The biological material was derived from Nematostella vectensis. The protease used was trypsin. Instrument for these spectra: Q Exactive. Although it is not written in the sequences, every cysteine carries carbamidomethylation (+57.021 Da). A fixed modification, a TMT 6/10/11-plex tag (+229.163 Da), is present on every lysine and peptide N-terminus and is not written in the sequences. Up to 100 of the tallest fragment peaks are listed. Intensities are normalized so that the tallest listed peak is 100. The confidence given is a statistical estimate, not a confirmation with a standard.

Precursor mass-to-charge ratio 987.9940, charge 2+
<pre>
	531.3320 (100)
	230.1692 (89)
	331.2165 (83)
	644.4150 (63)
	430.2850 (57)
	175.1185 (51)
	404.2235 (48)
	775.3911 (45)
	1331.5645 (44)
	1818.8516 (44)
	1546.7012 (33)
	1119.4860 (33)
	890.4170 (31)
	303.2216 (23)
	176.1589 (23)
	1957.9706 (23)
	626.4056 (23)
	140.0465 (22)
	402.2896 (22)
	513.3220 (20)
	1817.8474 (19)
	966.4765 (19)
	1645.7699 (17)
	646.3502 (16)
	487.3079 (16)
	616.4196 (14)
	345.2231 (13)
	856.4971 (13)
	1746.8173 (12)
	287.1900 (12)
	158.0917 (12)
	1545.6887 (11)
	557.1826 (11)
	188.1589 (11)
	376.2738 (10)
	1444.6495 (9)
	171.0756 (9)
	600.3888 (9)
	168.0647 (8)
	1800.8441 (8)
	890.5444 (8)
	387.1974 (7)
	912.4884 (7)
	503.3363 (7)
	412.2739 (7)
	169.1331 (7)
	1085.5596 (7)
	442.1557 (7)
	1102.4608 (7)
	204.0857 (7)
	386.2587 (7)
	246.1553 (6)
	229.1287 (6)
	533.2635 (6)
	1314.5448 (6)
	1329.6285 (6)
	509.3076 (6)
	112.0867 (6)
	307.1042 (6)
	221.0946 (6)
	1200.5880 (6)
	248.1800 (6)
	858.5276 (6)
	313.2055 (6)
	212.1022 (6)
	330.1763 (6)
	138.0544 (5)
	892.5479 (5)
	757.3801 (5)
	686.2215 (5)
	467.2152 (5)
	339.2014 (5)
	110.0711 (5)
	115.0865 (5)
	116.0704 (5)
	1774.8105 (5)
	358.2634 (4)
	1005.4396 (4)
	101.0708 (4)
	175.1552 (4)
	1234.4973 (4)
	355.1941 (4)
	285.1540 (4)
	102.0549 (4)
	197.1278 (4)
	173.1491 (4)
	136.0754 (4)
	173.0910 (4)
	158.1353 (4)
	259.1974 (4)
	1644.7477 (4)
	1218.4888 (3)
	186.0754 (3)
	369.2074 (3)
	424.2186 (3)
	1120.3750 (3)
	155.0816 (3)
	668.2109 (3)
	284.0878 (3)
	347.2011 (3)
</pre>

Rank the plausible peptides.
TVTLPDNDDELEGTAR
Reliability: 0.99

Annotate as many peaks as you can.
  102.0549 imm(E)
  112.0867 imm(R-NH3)
  155.0816 int. TA-H2O
  158.0917 y1-NH3
  173.0910 int. TA
  175.1185 y1
  229.1287 y2-NH3
  230.1692 intact tag
  246.1553 y2
  303.2216 a1
  330.1763 y3-NH3
  331.2165 b1
  347.2011 y3
  387.1974 y4-NH3
  402.2896 a2
  404.2235 y4
  412.2739 b2-H2O
  430.2850 b2
  442.1557 int. PDND
  503.3363 a3
  513.3220 b3-H2O
  531.3320 b3
  533.2635 y5
  557.1826 int. PDNDD
  616.4196 a4
  626.4056 b4-H2O
  644.4150 b4
  646.3502 y6
  686.2215 int. PDNDDE
  757.3801 y7-H2O
  775.3911 y7
  856.4971 b6
  890.4170 y8
  1005.4396 y9
  1085.5596 b8
  1102.4608 y10-NH3
  1119.4860 y10
  1200.5880 b9
  1234.4973 y11
  1314.5448 y12-NH3
  1329.6285 b10
  1331.5645 y12
  1444.6495 y13
  1545.6887 y14
  1644.7477 y15
  1800.8441 b15

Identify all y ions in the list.
y1, y2, y3, y4, y5, y6, y7, y8, y9, y10, y11, y12, y13, y14 and y15.